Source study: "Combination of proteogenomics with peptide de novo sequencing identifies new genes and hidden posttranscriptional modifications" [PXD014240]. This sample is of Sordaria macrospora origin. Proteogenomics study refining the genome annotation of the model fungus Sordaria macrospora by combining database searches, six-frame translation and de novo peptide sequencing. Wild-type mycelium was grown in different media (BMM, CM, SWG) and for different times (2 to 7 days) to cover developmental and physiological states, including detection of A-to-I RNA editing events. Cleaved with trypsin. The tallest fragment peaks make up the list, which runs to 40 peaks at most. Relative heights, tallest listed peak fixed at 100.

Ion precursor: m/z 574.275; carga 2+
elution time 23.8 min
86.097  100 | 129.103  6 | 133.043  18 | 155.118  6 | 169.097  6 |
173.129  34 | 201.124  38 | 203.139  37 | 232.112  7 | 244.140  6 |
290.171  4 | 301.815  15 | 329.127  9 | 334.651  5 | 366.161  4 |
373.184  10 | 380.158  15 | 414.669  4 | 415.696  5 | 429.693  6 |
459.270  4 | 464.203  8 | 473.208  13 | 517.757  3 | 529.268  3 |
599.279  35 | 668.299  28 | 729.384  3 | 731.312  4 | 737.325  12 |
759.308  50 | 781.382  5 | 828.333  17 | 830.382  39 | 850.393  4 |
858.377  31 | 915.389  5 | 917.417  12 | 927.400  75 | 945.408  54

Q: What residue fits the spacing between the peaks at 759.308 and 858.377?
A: The peaks are 99.069 apart, matching valine (V) with residue mass 99.068.

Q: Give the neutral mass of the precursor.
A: 1146.535 Da = 2 × (m/z − 1.00728).

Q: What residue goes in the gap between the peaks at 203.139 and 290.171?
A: gap=87.032; residue=serine (S); residue mass=87.032

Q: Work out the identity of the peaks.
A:
203.139 y2
290.171 y3
244.140 b2
373.184 b3
599.279 b5
759.308 b6
380.158 b6(2+)
858.377 b7
429.693 b7(2+)
945.408 b8
473.208 b8(2+)
927.400 b8-18
464.203 b8-18(2+)
731.312 a6
830.382 a7
917.417 a8
173.129 internal-SL-28
201.124 internal-SL
86.097 imm L/I
133.043 imm C(cam)

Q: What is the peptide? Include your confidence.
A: SREPEC(+57.02)VSLA
ID confidence: 0.99

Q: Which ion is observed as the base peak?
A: It is imm L/I at m/z 86.097: the immonium ion of leucine or isoleucine.

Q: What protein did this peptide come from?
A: Guanine nucleotide-binding protein subunit beta-like protein (SMACR_07639, A0A8S9A073), residues 281 to 290.

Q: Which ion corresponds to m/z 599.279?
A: The peak at m/z 599.279 is assigned to b5, which represents the first 5 residues (SREPE), charge 1+.

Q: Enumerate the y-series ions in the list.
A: y2 and y3.